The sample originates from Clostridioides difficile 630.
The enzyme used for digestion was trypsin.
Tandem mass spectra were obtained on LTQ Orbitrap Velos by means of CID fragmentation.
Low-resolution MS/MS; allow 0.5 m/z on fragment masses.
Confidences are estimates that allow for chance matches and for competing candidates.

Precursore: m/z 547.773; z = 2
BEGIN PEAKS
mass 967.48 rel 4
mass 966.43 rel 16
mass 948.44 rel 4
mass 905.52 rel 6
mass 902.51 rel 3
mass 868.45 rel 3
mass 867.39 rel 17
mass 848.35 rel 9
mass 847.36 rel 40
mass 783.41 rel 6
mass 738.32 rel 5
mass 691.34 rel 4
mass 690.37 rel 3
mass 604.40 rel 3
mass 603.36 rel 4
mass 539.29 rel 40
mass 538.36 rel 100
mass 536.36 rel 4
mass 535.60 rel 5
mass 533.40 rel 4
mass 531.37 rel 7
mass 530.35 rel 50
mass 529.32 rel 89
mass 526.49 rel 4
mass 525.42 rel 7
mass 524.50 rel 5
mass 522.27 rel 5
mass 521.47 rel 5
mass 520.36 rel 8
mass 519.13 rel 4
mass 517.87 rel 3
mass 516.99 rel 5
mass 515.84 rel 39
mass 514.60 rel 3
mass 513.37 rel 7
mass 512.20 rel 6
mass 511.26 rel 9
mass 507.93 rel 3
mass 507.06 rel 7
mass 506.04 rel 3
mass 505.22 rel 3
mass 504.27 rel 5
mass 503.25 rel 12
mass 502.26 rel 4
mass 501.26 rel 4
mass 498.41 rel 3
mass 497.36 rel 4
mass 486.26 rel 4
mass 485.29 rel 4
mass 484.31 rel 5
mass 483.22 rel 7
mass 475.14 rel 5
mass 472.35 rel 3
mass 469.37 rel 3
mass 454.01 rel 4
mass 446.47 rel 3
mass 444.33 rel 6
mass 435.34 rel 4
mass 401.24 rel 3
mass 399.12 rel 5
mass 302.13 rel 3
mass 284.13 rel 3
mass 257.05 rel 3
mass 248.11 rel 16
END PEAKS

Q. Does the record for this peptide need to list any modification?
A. Yes, oxidation on M6.

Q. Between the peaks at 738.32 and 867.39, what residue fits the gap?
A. Measured gap 129.07 versus residue mass 129.04: a match to glutamate (E).

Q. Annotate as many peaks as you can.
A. 248.11 [y2 +TK], 738.32 [y6], 867.39 [y7 +E], 966.43 [y8 +V], 847.36 [b7], 538.36 [p-H2O++], 848.35 [b7 iso1], 868.45 [y7 iso1], 967.48 [y8 iso1]

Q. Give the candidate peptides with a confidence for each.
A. KVEEVM(ox)DTK
Reliability: confident, 99%
Other contenders: none found

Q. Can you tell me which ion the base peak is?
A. m/z 538.36 is p-H2O++: the whole peptide after loss of water.

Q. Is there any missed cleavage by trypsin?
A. Missed cleavage count: 1; located after K1.

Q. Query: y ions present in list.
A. y2, y6, y7 and y8.